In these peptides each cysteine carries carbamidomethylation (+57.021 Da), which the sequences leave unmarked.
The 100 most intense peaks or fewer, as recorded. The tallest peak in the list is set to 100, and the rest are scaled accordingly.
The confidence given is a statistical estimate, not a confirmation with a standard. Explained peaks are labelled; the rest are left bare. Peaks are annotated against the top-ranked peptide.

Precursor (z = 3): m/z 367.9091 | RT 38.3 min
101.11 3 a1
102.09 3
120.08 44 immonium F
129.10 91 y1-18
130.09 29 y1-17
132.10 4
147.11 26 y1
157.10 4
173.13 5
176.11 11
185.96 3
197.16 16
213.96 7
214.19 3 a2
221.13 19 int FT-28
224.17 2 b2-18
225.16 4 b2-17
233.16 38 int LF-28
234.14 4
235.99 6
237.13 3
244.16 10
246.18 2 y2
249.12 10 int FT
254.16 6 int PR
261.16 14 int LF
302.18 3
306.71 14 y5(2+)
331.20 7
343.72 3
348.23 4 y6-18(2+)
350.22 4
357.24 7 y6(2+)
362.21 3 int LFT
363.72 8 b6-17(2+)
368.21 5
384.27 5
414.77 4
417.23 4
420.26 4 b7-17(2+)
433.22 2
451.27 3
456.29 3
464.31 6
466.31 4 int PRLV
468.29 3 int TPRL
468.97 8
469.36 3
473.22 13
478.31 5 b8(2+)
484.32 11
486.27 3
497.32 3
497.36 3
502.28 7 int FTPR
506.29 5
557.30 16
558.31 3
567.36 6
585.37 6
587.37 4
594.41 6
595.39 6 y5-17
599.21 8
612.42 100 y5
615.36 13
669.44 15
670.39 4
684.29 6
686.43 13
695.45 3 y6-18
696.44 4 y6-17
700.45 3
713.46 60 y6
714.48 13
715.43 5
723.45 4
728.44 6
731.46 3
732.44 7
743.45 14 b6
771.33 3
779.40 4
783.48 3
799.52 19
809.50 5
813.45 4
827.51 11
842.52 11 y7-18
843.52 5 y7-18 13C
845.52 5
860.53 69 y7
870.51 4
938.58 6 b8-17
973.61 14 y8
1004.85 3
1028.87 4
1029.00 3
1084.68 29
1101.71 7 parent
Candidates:
- KLFTPRLVK - 0.99
Modified residues: none; Formula: C53H92N14O11; Theoretical neutral mass: 1100.7070 Da; Mass error: -1.4 ppm; Intensity explained: 61%; Protein match: Nucleolar protein 14 (NOP14, P78316); Position in protein: 764-772; Protein's organism: Homo sapiens; Neutral mass: 1100.705 Da; Residues the ladder does not order: P5-R6

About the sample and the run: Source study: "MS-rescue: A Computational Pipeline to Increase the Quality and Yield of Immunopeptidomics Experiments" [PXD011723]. Sample from Homo sapiens. The sample: strain: Jurkat; material: cells; health: T-cell acute lymphoblastic leukemia; treatment: lysis with Triton X-100; dose: 0.113% (w/v); detergent concentration: high relative to critical micelle concentration; extract: HLA class I immunoprecipitation (W6/32); fraction: pooled odd fractions. The peptides were analyzed without enzymatic digestion. The mass spectrometer used for acquisition was Orbitrap Fusion Lumos.